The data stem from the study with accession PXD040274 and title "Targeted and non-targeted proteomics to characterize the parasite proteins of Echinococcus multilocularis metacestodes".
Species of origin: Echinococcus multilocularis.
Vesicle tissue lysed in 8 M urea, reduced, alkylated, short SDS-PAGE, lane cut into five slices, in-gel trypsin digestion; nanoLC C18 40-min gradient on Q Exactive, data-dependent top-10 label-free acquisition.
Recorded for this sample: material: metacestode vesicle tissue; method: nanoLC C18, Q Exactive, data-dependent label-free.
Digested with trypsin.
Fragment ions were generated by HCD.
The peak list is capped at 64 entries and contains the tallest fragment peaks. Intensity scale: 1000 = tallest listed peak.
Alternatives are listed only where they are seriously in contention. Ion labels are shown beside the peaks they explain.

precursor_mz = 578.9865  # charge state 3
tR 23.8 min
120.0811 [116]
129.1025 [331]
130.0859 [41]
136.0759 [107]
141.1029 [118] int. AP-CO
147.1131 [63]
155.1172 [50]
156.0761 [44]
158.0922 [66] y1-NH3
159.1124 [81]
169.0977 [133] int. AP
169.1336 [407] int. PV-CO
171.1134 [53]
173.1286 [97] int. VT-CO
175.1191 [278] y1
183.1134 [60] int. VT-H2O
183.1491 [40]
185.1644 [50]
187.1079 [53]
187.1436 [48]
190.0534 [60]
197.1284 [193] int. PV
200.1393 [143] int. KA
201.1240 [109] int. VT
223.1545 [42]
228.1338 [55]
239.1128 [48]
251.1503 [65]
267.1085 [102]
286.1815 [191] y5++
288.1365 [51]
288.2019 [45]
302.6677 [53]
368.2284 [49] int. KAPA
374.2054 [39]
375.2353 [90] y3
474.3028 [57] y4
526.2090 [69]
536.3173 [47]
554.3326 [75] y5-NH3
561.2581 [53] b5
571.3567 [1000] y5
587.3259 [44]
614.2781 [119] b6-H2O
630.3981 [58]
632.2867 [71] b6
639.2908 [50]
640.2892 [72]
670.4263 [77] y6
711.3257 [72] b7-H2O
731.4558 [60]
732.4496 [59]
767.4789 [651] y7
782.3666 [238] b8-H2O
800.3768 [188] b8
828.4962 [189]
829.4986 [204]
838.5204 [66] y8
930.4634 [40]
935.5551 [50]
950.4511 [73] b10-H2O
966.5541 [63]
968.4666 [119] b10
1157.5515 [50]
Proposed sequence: EDSTKAPAPAPVPVTVR
Confidence in the match: 0.99
Mods: none | Theoretical neutral mass: 1733.9312 Da | Precursor mass error: +3.7 ppm | Intensity explained: 64% | Observed mass: 1733.938 Da